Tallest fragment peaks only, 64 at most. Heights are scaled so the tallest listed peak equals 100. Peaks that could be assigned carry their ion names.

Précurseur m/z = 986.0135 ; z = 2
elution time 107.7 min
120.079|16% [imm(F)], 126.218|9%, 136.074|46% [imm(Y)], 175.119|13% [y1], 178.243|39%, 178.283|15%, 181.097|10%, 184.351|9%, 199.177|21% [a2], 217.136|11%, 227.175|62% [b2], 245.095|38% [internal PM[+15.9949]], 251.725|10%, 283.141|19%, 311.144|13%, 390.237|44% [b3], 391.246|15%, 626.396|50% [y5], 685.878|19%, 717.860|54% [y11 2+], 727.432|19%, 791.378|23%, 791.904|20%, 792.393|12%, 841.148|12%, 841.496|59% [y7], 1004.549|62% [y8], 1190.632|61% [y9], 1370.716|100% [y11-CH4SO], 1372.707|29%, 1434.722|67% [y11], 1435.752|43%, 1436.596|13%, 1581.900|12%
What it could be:
* LLYFPM[+15.9949]WYNTPLQLR | very high, 99%
Modifications: oxidation on M6; Formula: C96H139N21O22S; Theoretical neutral mass: 1970.0124 Da; Intensity explained: 66%; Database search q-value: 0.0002; Neutral mass: 1970.012 Da; Order not fixed by the main ion series: P5-M6, N9-T10, P11-L14

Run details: Recorded for this sample: organism: Saccharomyces cerevisiae. Proteolysis: trypsin. The peptide ions were fragmented by HCD.